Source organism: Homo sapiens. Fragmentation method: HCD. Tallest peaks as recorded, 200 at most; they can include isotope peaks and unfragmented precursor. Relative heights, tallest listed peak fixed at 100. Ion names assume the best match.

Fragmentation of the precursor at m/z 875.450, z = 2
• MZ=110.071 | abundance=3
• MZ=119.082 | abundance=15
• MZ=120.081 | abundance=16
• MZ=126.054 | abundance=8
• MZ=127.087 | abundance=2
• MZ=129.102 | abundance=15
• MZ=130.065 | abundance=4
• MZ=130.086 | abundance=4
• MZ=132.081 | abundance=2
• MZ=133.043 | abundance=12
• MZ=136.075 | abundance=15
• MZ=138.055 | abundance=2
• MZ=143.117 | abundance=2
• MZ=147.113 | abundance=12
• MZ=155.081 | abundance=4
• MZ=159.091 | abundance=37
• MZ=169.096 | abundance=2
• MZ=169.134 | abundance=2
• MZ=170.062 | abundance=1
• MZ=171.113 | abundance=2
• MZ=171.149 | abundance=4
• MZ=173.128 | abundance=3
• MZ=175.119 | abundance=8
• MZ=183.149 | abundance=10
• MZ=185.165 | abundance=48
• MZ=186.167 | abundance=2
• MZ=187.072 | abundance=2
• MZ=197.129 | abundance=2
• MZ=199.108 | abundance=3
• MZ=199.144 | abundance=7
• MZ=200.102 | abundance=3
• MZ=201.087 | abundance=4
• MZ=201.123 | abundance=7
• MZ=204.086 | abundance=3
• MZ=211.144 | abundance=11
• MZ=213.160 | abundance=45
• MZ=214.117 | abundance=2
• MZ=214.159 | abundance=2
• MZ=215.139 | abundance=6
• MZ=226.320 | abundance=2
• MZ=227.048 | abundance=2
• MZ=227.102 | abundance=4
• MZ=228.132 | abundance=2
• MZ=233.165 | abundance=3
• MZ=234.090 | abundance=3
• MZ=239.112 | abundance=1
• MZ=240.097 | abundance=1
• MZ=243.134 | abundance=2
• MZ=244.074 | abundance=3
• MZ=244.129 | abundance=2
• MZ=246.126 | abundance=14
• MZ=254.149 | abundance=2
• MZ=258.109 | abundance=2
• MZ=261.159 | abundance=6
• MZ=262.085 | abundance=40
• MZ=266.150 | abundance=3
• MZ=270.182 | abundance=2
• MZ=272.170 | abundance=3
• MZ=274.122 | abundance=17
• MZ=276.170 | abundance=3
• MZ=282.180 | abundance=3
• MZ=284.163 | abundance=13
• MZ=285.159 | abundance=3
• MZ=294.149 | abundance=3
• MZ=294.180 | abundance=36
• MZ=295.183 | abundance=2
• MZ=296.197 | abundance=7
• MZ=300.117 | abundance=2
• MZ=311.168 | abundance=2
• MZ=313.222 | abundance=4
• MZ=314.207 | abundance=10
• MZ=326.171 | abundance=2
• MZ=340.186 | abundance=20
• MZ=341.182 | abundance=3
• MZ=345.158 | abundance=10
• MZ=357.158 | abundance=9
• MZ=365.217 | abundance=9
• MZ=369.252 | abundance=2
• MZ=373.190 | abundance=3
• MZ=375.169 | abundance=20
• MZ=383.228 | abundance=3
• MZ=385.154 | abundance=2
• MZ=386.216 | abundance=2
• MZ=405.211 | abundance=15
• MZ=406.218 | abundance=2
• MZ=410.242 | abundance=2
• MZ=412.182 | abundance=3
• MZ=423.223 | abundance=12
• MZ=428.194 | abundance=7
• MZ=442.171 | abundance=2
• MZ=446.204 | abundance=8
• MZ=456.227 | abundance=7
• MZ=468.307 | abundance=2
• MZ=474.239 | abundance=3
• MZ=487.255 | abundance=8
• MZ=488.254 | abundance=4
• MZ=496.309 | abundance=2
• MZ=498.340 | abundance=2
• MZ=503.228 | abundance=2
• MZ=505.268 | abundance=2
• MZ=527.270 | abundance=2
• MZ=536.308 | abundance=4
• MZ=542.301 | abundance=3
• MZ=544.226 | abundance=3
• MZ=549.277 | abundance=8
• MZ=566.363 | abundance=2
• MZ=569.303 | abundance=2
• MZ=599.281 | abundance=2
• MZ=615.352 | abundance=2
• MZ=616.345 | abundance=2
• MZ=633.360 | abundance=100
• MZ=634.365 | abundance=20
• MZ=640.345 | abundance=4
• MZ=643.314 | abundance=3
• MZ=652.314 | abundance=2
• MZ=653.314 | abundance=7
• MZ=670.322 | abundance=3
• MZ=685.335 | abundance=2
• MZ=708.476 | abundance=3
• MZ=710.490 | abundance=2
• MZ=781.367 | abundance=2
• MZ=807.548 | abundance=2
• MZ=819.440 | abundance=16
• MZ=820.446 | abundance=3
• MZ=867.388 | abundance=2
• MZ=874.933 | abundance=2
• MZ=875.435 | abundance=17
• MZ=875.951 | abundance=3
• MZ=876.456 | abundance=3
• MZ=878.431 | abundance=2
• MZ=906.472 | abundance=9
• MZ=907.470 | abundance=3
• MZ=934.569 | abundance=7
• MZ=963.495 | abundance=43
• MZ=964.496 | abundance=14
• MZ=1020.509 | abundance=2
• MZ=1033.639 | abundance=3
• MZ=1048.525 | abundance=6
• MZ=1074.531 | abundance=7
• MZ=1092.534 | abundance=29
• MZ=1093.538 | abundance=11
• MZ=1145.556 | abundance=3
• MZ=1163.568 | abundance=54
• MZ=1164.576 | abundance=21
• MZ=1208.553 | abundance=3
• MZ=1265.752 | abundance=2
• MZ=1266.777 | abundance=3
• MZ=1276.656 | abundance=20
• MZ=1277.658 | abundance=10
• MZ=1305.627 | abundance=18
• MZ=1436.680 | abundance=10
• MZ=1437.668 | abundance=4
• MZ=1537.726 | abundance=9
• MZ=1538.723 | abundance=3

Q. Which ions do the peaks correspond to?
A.
mz,ion
147.113,y1 +K
294.180,y2 +F
423.223,y3 +E
536.308,y4 +L
633.360,y5 +P
819.440,y6 +W
906.472,y7 +S
963.495,y8 +G
1092.534,y9 +E
1163.568,y10 +A
1276.656,y11 +L
1436.680,y12 +C[+57.0215]
1537.726,y13 +T
213.160,b2 +VL
314.207,b3 +T
474.239,b4 +C[+57.0215]
129.102,y1-H2O
130.086,y1-NH3
276.170,y2-H2O
405.211,y3-H2O
615.352,y5-H2O
1074.531,y9-H2O
1145.556,y10-H2O
296.197,b3-H2O
456.227,b4-H2O
640.345,b6-H2O
185.165,a2
183.149,internal-PL-CO
187.072,internal-EG
197.129,internal-LT-H2O
201.087,internal-AE
211.144,internal-PL
215.139,internal-LT
234.090,internal-TC[+57.0215]-CO
240.097,internal-AEG-H2O
243.134,internal-LE
244.074,internal-TC[+57.0215]-H2O
246.126,internal-C[+57.0215]L-CO
258.109,internal-AEG
262.085,internal-TC[+57.0215]
274.122,internal-C[+57.0215]L
340.186,internal-PLE
345.158,internal-C[+57.0215]LA
357.158,internal-LTC[+57.0215]-H2O
375.169,internal-LTC[+57.0215]
428.194,internal-GSWP
446.204,internal-TC[+57.0215]LA
487.255,internal-PLEF
488.254,internal-LTC[+57.0215]L
120.081,immonium F
133.043,immonium C(cam)
159.091,immonium W
186.167,a2 13C
295.183,y2 13C
406.218,y3-H2O 13C
634.365,y5 13C
820.446,y6 13C
907.470,y7 13C
964.496,y8 13C
1093.538,y9 13C
1164.576,y10 13C
1277.658,y11 13C
1538.723,y13 13C

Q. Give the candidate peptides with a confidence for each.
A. VLTC[+57.0215]LAEGSWPLEFK
Probability correct: 99%

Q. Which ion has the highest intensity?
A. Peak m/z 633.360 -> y5: the last 5 residues (PLEFK), charge 1+.

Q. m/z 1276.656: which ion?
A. m/z 1276.656: y11, the last 11 residues (LAEGSWPLEFK), charge 1+.